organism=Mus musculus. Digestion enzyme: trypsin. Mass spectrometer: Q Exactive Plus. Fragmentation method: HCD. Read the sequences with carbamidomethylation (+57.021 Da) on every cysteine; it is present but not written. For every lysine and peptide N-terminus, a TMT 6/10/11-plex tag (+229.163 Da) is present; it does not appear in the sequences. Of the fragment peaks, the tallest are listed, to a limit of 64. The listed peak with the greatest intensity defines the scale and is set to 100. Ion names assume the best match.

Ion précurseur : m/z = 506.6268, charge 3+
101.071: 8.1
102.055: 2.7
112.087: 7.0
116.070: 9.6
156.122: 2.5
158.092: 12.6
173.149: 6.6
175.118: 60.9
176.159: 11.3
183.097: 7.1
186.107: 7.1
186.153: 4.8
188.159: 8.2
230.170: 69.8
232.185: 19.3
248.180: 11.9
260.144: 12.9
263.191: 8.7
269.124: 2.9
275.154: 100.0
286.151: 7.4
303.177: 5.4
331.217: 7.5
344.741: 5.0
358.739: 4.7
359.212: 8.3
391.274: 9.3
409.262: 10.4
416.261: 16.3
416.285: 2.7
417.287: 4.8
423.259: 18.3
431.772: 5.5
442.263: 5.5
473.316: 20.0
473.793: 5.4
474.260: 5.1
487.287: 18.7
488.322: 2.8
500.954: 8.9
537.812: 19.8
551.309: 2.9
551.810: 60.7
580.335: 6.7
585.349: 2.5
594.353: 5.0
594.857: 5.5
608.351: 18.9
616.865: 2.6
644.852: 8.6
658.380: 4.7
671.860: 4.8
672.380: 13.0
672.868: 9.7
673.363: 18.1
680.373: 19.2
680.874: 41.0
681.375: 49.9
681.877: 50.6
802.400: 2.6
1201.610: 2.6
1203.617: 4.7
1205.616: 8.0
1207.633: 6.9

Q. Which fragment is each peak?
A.
m/z 175.118: y1
m/z 303.177: y2
m/z 416.261: y3
m/z 673.363: y5
m/z 802.400: y6
m/z 580.335: y7^2+
m/z 359.212: b1
m/z 358.739: b2^2+
m/z 423.259: b3^2+
m/z 487.287: b4^2+
m/z 551.810: b5^2+
m/z 608.351: b6^2+
m/z 672.380: b7^2+
m/z 158.092: y1-17
m/z 286.151: y2-17
m/z 331.217: a1
m/z 500.954: parent-17^3+
m/z 101.071: imm(Q)
m/z 102.055: imm(E)
m/z 112.087: imm(R-17)
m/z 230.170: intact tag

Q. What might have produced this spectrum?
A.
1. EKEQELQR (prob. 99%)

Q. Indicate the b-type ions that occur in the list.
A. b1, b2, b3, b4, b5, b6 and b7.

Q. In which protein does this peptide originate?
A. Protein PRRC2C (Prrc2c, Q3TLH4), residues 551 to 558.

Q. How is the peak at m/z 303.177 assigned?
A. The peak at m/z 303.177 is y2: the last 2 residues (QR), charge 1+.

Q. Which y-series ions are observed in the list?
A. y1, y2, y3, y5, y6 and y7.